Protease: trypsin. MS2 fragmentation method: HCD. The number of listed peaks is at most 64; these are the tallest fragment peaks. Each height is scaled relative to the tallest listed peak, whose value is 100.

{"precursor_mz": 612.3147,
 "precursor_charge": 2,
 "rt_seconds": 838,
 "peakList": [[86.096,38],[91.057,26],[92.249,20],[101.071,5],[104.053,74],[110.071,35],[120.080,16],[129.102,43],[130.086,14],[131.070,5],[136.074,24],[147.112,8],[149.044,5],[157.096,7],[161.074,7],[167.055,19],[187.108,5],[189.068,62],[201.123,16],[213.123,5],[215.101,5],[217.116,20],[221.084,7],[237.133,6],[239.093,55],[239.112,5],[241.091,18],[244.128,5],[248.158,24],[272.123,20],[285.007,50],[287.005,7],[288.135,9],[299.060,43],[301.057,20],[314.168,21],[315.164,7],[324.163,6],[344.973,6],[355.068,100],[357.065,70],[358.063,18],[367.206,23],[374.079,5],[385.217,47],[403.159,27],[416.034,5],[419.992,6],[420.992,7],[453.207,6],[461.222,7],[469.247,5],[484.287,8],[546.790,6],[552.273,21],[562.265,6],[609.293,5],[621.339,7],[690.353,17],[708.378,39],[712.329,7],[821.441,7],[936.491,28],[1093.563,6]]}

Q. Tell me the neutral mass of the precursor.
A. 1222.615 Da, found by subtracting 1.00728 from the m/z and multiplying the difference by 2.

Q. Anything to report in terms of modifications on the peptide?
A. Negative.

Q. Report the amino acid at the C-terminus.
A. Lysine, written K.

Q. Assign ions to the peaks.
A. imm(L/I) (86.096) | imm(M) (104.053) | imm(H) (110.071) | y1-H2O (129.102) | y1-NH3 (130.086) | y1 (147.112) | a2 (161.074) | b2 (189.068) | y2 (248.158) | internal GVD (272.123) | b3 (288.135) | internal SHV (324.163) | y3-H2O (367.206) | y3 (385.217) | b4 (403.159) | internal DISH (453.207) | internal SHVH (461.222) | y4 (484.287) | y10 2+ (546.790) | y5 (621.339) | y6-H2O (690.353) | y6 (708.378) | y8 (936.491)

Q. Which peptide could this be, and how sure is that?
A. MGVDISHVHTK (high)